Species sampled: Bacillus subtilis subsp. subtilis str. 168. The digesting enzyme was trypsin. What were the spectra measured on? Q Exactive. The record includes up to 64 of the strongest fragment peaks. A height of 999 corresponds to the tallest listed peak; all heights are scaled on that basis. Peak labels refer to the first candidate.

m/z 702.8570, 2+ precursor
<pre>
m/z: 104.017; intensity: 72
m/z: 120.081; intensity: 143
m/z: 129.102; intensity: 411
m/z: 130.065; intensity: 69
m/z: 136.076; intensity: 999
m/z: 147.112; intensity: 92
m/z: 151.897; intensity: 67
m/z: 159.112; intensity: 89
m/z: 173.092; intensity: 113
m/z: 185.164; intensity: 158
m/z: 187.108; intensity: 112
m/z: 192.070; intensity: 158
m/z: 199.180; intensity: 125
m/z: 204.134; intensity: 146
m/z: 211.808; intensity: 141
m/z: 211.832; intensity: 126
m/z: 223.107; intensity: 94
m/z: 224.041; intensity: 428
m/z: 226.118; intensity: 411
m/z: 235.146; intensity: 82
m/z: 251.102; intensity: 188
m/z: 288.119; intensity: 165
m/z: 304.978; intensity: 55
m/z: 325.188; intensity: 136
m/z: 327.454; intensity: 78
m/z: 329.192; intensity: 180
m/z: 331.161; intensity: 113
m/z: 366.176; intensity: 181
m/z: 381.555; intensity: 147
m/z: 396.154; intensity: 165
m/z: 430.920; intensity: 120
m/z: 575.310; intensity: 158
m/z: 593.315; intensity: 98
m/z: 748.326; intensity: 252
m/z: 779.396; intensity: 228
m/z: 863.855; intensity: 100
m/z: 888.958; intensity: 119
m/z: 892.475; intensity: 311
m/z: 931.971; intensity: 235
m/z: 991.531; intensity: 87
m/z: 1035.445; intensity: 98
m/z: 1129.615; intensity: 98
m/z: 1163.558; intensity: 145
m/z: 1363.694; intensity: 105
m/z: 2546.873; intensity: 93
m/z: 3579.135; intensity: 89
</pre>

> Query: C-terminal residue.
K, that is, lysine.

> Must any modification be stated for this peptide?
Nope.

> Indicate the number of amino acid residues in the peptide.
Number of residues: 11.

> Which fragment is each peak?
120.08 → Imm-F
129.10 → y1-18
136.08 → Imm-Y
147.11 → y1
223.11 → a2
251.10 → b2
396.15 → b3-18
779.40 → y6
892.48 → y7

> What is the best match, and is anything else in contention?
YSYVLLENEFK (confidence 0.99)